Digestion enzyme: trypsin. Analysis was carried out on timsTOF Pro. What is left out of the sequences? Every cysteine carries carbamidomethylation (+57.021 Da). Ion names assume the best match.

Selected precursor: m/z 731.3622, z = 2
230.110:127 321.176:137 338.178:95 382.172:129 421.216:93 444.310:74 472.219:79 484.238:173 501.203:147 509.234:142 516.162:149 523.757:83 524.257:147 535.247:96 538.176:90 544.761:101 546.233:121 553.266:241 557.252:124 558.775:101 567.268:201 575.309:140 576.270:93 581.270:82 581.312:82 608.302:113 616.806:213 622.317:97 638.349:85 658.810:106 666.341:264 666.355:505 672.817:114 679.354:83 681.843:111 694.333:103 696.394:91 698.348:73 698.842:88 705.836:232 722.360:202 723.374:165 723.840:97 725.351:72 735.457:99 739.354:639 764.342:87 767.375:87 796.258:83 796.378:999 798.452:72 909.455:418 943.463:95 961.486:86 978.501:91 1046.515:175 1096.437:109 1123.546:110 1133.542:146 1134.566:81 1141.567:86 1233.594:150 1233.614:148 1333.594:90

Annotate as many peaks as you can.
y3 +SSK = 321.176; y4 +Y = 484.238; y7 +PGT = 739.354; y8 +G = 796.378; y9 +I = 909.455; y10 +H = 1046.515; y10++ = 523.757; y11 +S = 1133.542; y12++ +V = 616.806; b2 +TQ = 230.110; b5 +VSH = 553.266; b6 +I = 666.355; b7 +G = 723.374; b10 +PGT = 978.501; b11 +Y = 1141.567; y5-H2O = 567.268; y11-NH3++ = 558.775; y12-NH3++ = 608.302; b5-H2O = 535.247; b10-NH3 = 961.486; b11-H2O = 1123.546; precursor-H2O++ = 722.360; internal SHI = 338.178

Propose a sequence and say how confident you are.
TQVSHIGPGTYSSK
Posterior probability: 99%

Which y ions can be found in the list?
y3, y4, y7, y8, y9, y10, y11 and y12.

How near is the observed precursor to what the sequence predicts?
The theoretical m/z is 731.3703, which gives an error of -11.0 ppm.

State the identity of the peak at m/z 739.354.
m/z 739.354 is identified as y7, representing the last 7 residues (PGTYSSK), charge 1+.